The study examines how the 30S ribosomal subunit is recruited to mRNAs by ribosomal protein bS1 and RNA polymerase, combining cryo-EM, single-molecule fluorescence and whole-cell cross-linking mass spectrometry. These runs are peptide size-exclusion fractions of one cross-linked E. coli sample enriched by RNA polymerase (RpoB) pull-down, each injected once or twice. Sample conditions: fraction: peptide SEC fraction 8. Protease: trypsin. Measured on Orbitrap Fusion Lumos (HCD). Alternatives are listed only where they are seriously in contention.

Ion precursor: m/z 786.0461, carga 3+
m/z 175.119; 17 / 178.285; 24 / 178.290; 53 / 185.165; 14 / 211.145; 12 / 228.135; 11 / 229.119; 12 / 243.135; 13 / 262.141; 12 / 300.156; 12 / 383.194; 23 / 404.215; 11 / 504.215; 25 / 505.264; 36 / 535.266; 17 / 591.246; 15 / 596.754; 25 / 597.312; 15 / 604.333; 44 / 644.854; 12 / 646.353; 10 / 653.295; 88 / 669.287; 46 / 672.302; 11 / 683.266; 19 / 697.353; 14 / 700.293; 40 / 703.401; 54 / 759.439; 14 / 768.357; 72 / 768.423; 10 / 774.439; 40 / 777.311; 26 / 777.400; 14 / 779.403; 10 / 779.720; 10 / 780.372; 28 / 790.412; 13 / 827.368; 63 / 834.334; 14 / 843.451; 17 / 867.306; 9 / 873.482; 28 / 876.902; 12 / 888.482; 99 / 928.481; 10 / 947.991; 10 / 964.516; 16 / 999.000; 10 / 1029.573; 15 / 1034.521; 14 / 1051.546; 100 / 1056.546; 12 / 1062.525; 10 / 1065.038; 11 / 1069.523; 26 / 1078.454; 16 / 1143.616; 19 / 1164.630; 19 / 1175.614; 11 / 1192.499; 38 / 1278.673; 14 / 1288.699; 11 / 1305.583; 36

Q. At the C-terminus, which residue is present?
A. Lysine (K)

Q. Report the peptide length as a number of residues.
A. The peptide has 23 residues.

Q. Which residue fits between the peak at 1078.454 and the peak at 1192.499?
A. The interval measures 114.045 and matches asparagine (N), residue mass 114.043.

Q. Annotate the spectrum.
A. 228.135 internal NL, 262.141 y2, 404.215 y4, 504.215 b5, 505.264 y5, 591.246 b6, 604.333 y6, 703.401 y7, 774.439 y8, 777.311 b8, 780.372 precursor-NH3+++, 790.412 y15++, 834.334 b9, 888.482 y9, 1034.521 y10-NH3, 1051.546 y10, 1078.454 b11, 1164.630 y11, 1192.499 b12, 1278.673 y12, 1305.583 b13

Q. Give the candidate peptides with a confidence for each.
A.
#1 PSTSMSADGPFNLYNAVVTAADK: 99%

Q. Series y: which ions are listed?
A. y2, y4, y5, y6, y7, y8, y9, y10, y11, y12 and y15.